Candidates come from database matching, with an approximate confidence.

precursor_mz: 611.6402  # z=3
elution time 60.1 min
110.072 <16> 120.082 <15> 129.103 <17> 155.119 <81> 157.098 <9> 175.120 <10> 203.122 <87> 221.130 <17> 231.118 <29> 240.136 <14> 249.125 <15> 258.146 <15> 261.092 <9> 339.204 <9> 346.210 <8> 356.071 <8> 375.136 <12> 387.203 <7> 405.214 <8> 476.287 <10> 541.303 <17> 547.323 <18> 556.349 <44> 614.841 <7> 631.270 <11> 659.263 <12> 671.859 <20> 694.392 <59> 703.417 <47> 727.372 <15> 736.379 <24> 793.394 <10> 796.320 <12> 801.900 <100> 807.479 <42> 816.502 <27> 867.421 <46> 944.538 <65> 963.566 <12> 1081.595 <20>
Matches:
1. VMMENFHHIFATLSR 0.99
Molecular formula: C82H125N23O21S2 | Calculated mass: 1831.8862 Da | Cleavages seen: 12 of 14 | Protein's organism: Homo sapiens | Observed mass: 1831.899 Da
Assigned peaks:
110.072 <16>(imm(H)) 120.082 <15>(imm(F)) 129.103 <17>(unassigned) 155.119 <81>(unassigned) 157.098 <9>(unassigned) 175.120 <10>(y(1)) 203.122 <87>(a(2)) 221.130 <17>(unassigned) 231.118 <29>(b(2)) 240.136 <14>(unassigned) 249.125 <15>(unassigned) 258.146 <15>(unassigned) 261.092 <9>(internal-ME) 339.204 <9>(unassigned) 346.210 <8>(unassigned) 356.071 <8>(unassigned) 375.136 <12>(internal-MEN) 387.203 <7>(unassigned) 405.214 <8>(unassigned) 476.287 <10>(y(4)) 541.303 <17>(y(9) 2+) 547.323 <18>(y(5)) 556.349 <44>(unassigned) 614.841 <7>(y(10) 2+) 631.270 <11>(unassigned) 659.263 <12>(unassigned) 671.859 <20>(y(11) 2+) 694.392 <59>(y(6)) 703.417 <47>(unassigned) 727.372 <15>(y(12)-H2O 2+) 736.379 <24>(y(12) 2+) 793.394 <10>(y(13)-NH3 2+) 796.320 <12>(unassigned) 801.900 <100>(y(13) 2+) 807.479 <42>(y(7)) 816.502 <27>(unassigned) 867.421 <46>(y(14) 2+) 944.538 <65>(y(8)) 963.566 <12>(unassigned) 1081.595 <20>(y(9))

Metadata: Taxon: Homo sapiens. Fragment ions were generated by HCD.